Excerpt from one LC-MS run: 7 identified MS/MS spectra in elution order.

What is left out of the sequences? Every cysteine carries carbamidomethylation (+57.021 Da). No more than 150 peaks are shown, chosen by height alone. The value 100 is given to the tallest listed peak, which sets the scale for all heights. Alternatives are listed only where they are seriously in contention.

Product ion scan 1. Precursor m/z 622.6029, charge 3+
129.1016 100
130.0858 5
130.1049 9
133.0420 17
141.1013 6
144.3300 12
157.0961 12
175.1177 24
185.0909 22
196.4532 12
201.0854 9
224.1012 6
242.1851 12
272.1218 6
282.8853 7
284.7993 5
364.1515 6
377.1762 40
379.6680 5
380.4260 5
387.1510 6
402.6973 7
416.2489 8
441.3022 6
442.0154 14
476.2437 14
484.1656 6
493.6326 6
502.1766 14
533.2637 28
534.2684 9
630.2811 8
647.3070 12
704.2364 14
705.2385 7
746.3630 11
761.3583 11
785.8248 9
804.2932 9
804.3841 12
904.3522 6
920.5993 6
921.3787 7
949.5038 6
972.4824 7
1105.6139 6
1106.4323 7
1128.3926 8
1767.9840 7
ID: LKPSSDDSDCNNGVSDR
Estimated probability: 0.98
PTMs: only the fixed ones
Precursor mass error: +0.6 ppm
Protein match: Zinc finger protein 346 (ZNF346, A0A671XG34)
Neutral mass: 1864.787 Da
Fragment matches:
C(cam) immonium	133.04
y1	175.12
b2	242.19
internal PSS	272.12
y3	377.18
internal PSSD	387.15
y4	476.24
internal PSSDD	502.18
y5	533.26
y5 M+1	534.27
y6-NH3	630.28
y6	647.31
y15-NH3^2+	804.29
y8-NH3	904.35
y8	921.38

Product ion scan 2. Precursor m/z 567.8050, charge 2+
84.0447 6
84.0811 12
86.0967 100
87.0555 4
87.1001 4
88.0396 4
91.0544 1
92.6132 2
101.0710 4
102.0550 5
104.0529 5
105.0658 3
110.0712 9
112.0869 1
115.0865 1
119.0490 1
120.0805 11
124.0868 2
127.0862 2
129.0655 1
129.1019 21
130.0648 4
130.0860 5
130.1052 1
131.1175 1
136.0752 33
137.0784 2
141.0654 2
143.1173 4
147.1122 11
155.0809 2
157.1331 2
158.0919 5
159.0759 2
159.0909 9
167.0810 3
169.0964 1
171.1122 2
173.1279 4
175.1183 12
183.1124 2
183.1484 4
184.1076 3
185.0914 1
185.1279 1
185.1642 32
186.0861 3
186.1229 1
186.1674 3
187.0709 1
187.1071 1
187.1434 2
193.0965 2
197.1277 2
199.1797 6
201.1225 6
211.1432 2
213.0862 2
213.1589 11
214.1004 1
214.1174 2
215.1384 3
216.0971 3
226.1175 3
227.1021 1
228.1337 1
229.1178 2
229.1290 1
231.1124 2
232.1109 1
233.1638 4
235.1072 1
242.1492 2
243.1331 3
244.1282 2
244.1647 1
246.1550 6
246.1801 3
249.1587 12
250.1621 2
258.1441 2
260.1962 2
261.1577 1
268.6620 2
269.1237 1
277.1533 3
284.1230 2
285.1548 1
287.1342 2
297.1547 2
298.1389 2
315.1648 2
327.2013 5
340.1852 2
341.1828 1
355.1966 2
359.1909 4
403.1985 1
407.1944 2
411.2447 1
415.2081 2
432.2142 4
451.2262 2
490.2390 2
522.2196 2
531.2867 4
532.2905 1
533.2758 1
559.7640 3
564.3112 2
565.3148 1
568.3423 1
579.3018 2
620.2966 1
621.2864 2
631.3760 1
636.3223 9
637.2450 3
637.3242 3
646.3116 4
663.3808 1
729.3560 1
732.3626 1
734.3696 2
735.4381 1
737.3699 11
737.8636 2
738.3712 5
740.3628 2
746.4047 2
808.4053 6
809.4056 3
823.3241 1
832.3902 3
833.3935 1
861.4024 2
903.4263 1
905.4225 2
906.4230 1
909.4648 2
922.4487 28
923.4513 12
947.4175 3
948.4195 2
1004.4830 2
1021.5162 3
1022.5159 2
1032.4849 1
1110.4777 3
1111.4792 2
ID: IVNATGFWAR
Estimated probability: 0.99
PTMs: none
Precursor mass error: -2.4 ppm
Protein match: Dimethylglycine dehydrogenase, mitochondrial (DMGDH, A0A671VKX2)
Neutral mass: 1133.595 Da
Fragment matches:
L/I immonium	86.10
N immonium	87.06
L/I immonium M+1	87.10
R-NH3 immonium	112.09
F immonium	120.08
internal TG-H2O	141.07
y1-NH3	158.09
internal TG	159.08
W immonium	159.09
y1	175.12
a2	185.16
internal NA	186.09
internal VN-CO	186.12
a2 M+1	186.17
b2	213.16
internal VN	214.12
y2-NH3	229.13
y2	246.16
internal NAT-H2O	269.12
internal VNA	285.15
internal NAT	287.13
b3	327.20
y3-NH3	415.21
y4	579.30
y5	636.32
y5 M+1	637.32
y6	737.37
y6 M+1	738.37
y7	808.41
y7 M+1	809.41
y8-NH3	905.42
y8-NH3 M+1	906.42
y8	922.45
y8 M+1	923.45
y9-NH3	1004.48
y9	1021.52
y9 M+1	1022.52
Further peaks fit a co-eluting peptide: YLADKYDWDVGEAR [z=3] - b2 277.15, y5 531.29, y6 646.31, y7 832.39, y8 947.42, y9 1110.48

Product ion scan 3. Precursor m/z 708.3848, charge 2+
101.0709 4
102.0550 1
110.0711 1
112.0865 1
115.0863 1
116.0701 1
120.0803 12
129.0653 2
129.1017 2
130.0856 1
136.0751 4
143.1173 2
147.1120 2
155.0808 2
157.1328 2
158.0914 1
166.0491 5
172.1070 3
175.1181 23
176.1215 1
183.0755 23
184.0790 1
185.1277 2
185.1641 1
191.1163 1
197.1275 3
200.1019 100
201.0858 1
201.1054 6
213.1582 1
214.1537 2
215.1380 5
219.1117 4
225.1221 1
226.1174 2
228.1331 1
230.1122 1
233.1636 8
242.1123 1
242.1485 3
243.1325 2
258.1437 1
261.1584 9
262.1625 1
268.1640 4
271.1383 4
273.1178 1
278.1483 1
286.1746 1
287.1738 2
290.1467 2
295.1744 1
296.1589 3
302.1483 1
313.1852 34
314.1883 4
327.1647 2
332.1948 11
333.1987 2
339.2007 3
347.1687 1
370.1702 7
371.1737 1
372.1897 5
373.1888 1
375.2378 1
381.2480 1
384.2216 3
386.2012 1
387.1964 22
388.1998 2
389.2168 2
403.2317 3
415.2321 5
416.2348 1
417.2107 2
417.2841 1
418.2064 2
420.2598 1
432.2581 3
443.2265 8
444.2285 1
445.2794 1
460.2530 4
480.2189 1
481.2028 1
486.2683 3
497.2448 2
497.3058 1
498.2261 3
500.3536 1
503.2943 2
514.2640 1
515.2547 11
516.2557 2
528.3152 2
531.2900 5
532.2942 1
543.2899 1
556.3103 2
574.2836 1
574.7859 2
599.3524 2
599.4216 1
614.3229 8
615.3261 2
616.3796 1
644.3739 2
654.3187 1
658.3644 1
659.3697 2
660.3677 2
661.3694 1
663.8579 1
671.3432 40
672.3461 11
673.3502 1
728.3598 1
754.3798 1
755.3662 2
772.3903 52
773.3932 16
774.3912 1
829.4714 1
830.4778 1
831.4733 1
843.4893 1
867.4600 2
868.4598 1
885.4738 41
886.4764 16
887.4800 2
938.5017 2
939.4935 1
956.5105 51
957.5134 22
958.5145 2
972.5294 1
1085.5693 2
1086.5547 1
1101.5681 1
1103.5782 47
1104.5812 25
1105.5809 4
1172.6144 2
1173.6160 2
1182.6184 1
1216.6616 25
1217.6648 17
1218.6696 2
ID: AQLFALTGVQPDR
Estimated probability: 0.99
PTMs: none
Precursor mass error: -1.3 ppm
Protein match: Ubiquitin carboxyl-terminal hydrolase (USP14, A0A671Y160)
Neutral mass: 1414.755 Da
Fragment matches:
Q immonium	101.07
R-NH3 immonium	112.09
F immonium	120.08
internal AL-CO	157.13
y1-NH3	158.09
a2	172.11
y1	175.12
y1 M+1	176.12
b2-NH3	183.08
b2-NH3 M+1	184.08
internal AL	185.13
internal FA-CO	191.12
internal LT-H2O	197.13
b2	200.10
b2 M+1	201.11
internal QL-CO	214.15
internal LT	215.14
internal FA	219.11
internal QP	226.12
internal VQ	228.13
internal LF-CO	233.16
internal QL	242.15
internal TGV	258.14
internal LF	261.16
internal LF M+1	262.16
internal ALT-H2O	268.16
y2-NH3	273.12
internal ALT	286.17
y2	290.15
b3-H2O	295.17
b3-NH3	296.16
b3	313.19
b3 M+1	314.19
internal LFA	332.19
internal LFA M+1	333.20
y3-NH3	370.17
y3-NH3 M+1	371.17
internal TGVQ	386.20
y3	387.20
y3 M+1	388.20
internal QLF	389.22
a4	432.26
b4-NH3	443.23
b4-NH3 M+1	444.23
internal LFAL	445.28
b4	460.25
y4-H2O	497.24
y4-NH3	498.23
a5	503.29
b5-NH3	514.26
y4	515.25
y4 M+1	516.26
b5	531.29
b5 M+1	532.29
y10-H2O^2+	543.29
y5	614.32
y5 M+1	615.33
a6	616.38
b6	644.37
y6-NH3	654.32
y12-H2O^2+	663.86
y6	671.34
y6 M+1	672.35
y6 M+2	673.35
y7-H2O	754.38
y7-NH3	755.37
y7	772.39
y7 M+1	773.39
y7 M+2	774.39
y8-H2O	867.46
y8-H2O M+1	868.46
y8	885.47
y8 M+1	886.48
y8 M+2	887.48
y9-H2O	938.50
y9	956.51
y9 M+1	957.51
y9 M+2	958.51
y10-H2O	1085.57
y10-NH3	1086.55
y10	1103.58
y10 M+1	1104.58
y10 M+2	1105.58
y11	1216.66
y11 M+1	1217.66
y11 M+2	1218.67

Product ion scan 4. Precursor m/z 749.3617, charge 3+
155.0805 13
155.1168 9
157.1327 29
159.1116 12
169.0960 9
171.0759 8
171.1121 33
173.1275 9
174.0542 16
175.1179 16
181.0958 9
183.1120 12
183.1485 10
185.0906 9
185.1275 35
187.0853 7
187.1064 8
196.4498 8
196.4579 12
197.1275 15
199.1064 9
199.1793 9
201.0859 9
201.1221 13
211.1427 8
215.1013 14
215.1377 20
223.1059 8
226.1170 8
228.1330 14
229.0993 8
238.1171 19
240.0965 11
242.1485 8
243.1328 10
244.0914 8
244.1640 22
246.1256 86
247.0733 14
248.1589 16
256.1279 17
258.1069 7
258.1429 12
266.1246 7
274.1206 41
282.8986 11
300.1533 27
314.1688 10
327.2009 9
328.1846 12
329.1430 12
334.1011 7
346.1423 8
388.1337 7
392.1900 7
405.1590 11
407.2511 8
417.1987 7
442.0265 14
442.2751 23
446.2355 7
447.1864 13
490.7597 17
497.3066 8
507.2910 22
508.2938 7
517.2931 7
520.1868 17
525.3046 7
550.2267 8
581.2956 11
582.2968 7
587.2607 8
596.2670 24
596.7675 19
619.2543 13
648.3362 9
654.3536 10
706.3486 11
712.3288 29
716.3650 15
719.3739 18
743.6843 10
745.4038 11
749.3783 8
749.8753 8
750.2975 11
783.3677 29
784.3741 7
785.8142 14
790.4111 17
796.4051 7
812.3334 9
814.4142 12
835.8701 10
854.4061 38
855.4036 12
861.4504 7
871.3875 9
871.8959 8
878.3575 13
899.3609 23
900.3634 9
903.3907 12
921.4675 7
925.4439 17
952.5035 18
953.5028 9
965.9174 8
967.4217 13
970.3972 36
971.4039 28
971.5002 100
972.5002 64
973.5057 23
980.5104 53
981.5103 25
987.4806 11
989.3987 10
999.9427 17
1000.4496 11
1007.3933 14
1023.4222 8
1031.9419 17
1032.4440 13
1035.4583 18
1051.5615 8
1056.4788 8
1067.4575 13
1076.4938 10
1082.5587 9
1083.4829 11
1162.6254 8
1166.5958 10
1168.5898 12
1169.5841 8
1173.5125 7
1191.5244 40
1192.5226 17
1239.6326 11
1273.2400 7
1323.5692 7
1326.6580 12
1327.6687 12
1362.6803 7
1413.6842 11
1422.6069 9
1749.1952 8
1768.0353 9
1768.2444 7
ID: CLMDVLTSSASTPTQHLEQK
Estimated probability: 0.99
PTMs: only the fixed ones
Precursor mass error: -3.8 ppm
Protein match: Family with sequence similarity 49 member Ba (LOC115572486, A0A671URU4)
Neutral mass: 2245.063 Da
Fragment matches:
a2	246.13
y2-NH3	258.14
b2	274.12
b3	405.16
y8^2+	490.76
y4	517.29
b4	520.19
b5	619.25
y5	654.35
precursor-NH3^3+	743.68
y15^2+	814.41
y17^2+	921.47
y8	980.51
y8 M+1	981.51
y10	1168.59
y10 M+1	1169.58
y11	1239.63
y12	1326.66
y12 M+1	1327.67
y13	1413.68
Further peaks fit a co-eluting peptide: GLGPTVPELGAEDLK [z=2] - b2 171.11, b3 228.13, b6 525.30, y7 745.40, y9 971.50

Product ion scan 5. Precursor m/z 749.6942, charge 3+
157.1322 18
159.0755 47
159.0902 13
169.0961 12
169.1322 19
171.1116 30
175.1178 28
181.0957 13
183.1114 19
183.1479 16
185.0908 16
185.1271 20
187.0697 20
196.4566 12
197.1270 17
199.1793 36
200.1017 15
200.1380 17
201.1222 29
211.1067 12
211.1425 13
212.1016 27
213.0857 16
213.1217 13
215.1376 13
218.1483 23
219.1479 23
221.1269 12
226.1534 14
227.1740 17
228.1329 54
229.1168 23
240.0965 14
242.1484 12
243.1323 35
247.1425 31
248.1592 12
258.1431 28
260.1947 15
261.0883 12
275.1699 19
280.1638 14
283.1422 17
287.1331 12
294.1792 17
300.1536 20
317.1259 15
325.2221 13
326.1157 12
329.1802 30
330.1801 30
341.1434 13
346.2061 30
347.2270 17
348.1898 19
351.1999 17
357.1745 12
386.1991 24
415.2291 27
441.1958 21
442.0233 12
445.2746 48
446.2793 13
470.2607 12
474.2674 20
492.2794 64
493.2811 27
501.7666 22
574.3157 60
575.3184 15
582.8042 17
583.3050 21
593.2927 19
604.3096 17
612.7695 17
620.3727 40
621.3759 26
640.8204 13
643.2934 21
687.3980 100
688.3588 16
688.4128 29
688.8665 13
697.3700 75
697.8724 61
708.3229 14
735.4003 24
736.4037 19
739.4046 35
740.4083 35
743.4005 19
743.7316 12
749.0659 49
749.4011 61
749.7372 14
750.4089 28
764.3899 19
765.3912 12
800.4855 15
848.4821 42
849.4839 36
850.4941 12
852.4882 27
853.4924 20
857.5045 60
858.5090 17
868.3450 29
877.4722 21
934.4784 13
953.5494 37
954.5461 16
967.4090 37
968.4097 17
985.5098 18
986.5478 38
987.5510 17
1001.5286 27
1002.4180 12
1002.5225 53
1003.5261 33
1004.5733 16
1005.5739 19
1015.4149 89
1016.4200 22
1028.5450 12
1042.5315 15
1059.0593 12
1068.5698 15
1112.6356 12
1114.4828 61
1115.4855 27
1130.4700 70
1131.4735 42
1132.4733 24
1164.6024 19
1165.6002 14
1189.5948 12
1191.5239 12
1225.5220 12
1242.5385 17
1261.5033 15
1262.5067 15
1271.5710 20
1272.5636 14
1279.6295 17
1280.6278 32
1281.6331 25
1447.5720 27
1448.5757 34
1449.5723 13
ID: GATELNHEDYMEGILEVQAK
Estimated probability: 0.99
PTMs: none
Precursor mass error: +3.7 ppm
Protein match: Proteasome 26S subunit, ATPase 3 (PSMC3, A0A671U207)
Neutral mass: 2246.061 Da
Fragment matches:
y2-H2O	200.14
y2-NH3	201.12
b3-H2O	212.10
y2	218.15
internal EGI	300.15
y3-NH3	329.18
b4-H2O	341.14
y3	346.21
internal ELN	357.17
y4	445.27
y4 M+1	446.28
internal LEVQ	470.26
y5	574.32
y5 M+1	575.32
y6	687.40
y7	800.49
y8	857.50
y8 M+1	858.51
b9	967.41
b9 M+1	968.41
y9	986.55
y9 M+1	987.55
b10	1130.47
b10 M+1	1131.47
b10 M+2	1132.47
b11	1261.50
b11 M+1	1262.51
b13	1447.57
b13 M+1	1448.58
b13 M+2	1449.57
Further peaks fit a co-eluting peptide: KPVSAQQLLDCGVLDKPTFK [z=3] - b2 226.15, y2 294.18, b3 325.22, y4 492.28, y5 620.37, y6 735.40, b7 739.40, y7 848.48, b8 852.49, y9 1004.57, y10 1164.60, y11 1279.63

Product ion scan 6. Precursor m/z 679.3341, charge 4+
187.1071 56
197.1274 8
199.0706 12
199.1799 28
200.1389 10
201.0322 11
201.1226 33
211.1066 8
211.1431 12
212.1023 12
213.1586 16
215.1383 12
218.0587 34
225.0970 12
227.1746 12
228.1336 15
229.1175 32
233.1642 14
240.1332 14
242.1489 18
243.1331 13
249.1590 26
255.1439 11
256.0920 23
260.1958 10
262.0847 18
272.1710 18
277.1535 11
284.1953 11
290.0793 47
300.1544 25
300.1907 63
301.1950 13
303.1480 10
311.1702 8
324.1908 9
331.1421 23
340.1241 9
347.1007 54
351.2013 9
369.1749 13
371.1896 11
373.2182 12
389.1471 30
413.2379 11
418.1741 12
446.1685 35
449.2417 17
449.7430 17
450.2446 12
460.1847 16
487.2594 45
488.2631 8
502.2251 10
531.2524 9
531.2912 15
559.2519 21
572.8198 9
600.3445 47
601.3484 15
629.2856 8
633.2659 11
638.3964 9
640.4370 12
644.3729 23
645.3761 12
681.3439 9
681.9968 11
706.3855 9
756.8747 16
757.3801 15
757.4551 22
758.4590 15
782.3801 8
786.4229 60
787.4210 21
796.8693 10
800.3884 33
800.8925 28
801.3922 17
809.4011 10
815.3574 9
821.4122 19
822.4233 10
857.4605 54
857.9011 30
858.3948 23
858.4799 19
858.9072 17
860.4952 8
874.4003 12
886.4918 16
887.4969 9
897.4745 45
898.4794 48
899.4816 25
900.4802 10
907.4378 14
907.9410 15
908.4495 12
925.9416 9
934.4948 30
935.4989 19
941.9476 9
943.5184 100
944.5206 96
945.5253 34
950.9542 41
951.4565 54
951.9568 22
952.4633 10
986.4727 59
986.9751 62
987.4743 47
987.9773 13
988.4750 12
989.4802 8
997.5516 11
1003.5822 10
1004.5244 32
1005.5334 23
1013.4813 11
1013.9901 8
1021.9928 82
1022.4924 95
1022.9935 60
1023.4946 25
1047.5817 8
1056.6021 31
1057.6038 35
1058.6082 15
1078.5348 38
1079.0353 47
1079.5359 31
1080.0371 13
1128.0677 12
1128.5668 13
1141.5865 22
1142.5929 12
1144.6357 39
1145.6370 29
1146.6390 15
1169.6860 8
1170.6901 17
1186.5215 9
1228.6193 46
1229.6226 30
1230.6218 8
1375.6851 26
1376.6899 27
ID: IGCEVIAASVDSHFSHFAWINTPR
Estimated probability: 0.99
PTMs: only the fixed ones
Precursor mass error: +0.1 ppm
Protein match: Peroxiredoxin-1 (PRDX1, A0A671UQR2)
Neutral mass: 2713.307 Da
Fragment matches:
y2-NH3	255.14
y2	272.17
internal VIA	284.20
a3	303.15
b3	331.14
internal DSH	340.12
internal GCE	347.10
y3	373.22
internal CEV	389.15
internal EVIA	413.24
internal GCEV	446.17
b4	460.18
y4	487.26
y4 M+1	488.26
b5	559.25
y5	600.34
y5 M+1	601.35
y12^2+	756.87
y12^2+ M+1	757.38
y6	786.42
y6 M+1	787.42
y13^2+	800.39
y13^2+ M+1	800.89
y13^2+ M+2	801.39
y7	857.46
y14^2+	857.90
y15^2+	907.44
y15^2+ M+1	907.94
y15^2+ M+2	908.45
y16-H2O^2+	941.95
y16^2+	950.95
y16^2+ M+1	951.46
y16^2+ M+2	951.96
y16^2+ M+3	952.46
y17^2+	986.47
y17^2+ M+1	986.98
y17^2+ M+2	987.47
y17^2+ M+3	987.98
y8	1004.52
y8 M+1	1005.53
y18-NH3^2+	1013.48
y18-NH3^2+ M+1	1013.99
y18^2+	1021.99
y18^2+ M+1	1022.49
y18^2+ M+2	1022.99
y18^2+ M+3	1023.49
y19^2+	1078.53
y19^2+ M+1	1079.04
y19^2+ M+2	1079.54
y19^2+ M+3	1080.04
y20^2+	1128.07
y20^2+ M+1	1128.57
y9	1141.59
y9 M+1	1142.59
y10	1228.62
y10 M+1	1229.62
y10 M+2	1230.62
y11	1375.69
y11 M+1	1376.69

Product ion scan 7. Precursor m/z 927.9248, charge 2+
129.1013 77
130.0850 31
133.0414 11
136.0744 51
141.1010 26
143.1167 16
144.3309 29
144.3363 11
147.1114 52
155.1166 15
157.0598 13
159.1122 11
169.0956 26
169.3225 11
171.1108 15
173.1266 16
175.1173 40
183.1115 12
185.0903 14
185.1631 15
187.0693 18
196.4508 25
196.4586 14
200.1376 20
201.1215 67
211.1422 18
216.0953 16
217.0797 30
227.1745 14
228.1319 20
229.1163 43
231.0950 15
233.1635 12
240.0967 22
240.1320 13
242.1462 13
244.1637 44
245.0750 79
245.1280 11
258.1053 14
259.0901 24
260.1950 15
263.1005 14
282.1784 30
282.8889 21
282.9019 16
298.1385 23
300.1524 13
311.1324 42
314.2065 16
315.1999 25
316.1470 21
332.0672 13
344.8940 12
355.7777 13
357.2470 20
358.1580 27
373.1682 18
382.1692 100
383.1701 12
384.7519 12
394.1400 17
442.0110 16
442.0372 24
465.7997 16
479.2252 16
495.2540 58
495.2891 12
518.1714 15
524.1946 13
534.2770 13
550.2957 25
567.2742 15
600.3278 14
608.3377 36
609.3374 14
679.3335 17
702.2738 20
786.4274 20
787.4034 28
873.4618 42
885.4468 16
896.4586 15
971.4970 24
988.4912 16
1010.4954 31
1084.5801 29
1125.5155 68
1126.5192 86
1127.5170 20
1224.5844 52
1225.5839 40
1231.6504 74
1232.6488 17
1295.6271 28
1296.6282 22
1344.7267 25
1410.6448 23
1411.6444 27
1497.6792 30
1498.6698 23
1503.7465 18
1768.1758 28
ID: DELADAVDSM[Oxidation]IEEVFR
Estimated probability: 0.90
PTMs: oxidation on M10
Precursor mass error: -0.1 ppm
Protein match: Bleomycin hydrolase (BLMH, A0A671WIL6)
Neutral mass: 1853.835 Da
Fragment matches:
y1	175.12
a2	217.08
b2	245.08
b3	358.16
y4	550.30
y5	679.33
y13	1497.68
y13 M+1	1498.67

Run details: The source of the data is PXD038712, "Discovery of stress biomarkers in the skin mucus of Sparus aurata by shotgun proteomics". This one is from Sparus aurata. Recorded for this sample: material: skin mucus; treatment: repeated net-handling. The proteins were cleaved with trypsin. Data acquired on Q Exactive.